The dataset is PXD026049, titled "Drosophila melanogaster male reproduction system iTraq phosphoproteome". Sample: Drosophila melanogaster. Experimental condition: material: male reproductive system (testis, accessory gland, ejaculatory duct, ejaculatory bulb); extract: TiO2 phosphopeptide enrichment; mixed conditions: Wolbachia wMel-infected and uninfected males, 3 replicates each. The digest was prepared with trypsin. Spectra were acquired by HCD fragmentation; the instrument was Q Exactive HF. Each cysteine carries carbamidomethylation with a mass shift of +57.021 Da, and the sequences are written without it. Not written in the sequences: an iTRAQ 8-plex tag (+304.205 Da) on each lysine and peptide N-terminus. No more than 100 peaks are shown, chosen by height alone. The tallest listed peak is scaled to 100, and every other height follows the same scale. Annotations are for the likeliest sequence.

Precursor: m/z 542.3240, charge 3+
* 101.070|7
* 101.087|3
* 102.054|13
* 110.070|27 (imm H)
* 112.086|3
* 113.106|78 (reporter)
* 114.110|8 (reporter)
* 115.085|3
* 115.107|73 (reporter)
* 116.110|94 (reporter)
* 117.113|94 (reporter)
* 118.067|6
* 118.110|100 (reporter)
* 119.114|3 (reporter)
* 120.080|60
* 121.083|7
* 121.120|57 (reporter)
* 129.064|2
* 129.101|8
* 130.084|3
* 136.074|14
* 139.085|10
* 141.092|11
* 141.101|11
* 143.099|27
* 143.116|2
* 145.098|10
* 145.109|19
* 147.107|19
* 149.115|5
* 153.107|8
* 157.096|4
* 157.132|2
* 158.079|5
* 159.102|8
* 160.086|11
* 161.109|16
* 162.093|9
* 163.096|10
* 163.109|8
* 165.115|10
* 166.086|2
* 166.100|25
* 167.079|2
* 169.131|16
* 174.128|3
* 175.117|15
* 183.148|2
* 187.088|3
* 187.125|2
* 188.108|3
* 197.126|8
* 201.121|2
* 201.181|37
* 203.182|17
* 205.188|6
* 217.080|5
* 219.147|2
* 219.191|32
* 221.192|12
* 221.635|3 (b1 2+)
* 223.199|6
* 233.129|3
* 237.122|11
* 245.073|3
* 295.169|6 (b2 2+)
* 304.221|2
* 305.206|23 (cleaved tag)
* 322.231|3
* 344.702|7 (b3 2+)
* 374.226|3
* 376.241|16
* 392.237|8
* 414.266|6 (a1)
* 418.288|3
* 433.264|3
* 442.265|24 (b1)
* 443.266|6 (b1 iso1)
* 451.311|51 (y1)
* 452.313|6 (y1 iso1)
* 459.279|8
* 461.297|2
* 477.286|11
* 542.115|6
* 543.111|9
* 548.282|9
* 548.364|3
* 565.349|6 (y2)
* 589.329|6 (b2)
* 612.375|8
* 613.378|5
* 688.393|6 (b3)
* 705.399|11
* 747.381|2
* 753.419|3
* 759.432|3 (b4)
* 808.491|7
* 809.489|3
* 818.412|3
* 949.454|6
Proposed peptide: HFVALSTNK
Match probability: 0.95
Modifications: only the fixed ones | Molecular formula: C60[13C]14H121N19[15N]2O19 | Precursor error: -3.5 ppm | Intensity explained: 50% | Organism: Drosophila melanogaster | Observed mass: 1623.950 Da